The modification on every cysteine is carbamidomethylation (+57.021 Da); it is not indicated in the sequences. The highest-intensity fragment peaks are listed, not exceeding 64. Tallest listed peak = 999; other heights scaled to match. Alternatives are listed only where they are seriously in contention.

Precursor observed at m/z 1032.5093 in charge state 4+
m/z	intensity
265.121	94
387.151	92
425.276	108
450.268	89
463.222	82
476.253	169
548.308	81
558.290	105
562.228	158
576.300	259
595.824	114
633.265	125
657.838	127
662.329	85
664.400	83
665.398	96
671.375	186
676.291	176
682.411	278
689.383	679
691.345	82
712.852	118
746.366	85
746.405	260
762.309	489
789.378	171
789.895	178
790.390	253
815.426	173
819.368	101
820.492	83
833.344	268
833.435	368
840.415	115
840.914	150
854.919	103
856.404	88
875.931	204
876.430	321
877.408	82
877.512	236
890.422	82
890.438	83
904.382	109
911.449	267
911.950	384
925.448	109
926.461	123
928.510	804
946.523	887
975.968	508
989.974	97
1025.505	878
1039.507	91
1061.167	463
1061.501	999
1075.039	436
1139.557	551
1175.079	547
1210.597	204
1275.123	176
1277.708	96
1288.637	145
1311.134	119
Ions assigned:
476.253: y4+
662.329: y5+
840.415: y15++
875.931: y16++
911.449: y17++
975.968: y18++
1025.505: y19++
1075.039: y20++
1139.557: y21++
1175.079: y22++
1210.597: y23++
1275.123: y24++
1061.167: y30+++
265.121: b2+
463.222: b4+
576.300: b5+
689.383: b6+
746.405: b7+
833.435: b8+
946.523: b9+
558.290: b5-H2O+
671.375: b6-H2O+
815.426: b8-H2O+
928.510: b9-H2O+
548.308: a5+
387.151: internal-GEAE
425.276: internal-PTLL
562.228: internal-PFMGE
633.265: internal-PFMGEA
840.914: y15++ 13C
876.430: y16++ 13C
911.950: y17++ 13C
1061.501: y30+++ 13C
Proposed peptide: YTPTLLGSIPFMGEAEAAEVVEAANAAYDKGQGLWPTMK
Certainty: secure
Next best: none
Mods: none
Precursor mass error: +0.3 ppm
Cleavages seen: 19 of 38
Neutral mass: 4126.008 Da

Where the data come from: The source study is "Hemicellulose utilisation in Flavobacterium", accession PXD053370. Source species: Flavobacterium sp. F52. Whole-cell proteomics of Flavobacterium strains grown on xyloglucan versus glucose as sole carbon source to identify the machinery for xyloglucan utilisation. Triplicate cultures were compared by label-free quantification, revealing an induced polysaccharide utilisation locus (XyGUL). Experimental condition: strain: DSM2064 (UW101); material: whole cells; medium: minimal A medium with glucose. Cleavage enzyme: trypsin. Source instrument: Orbitrap Fusion.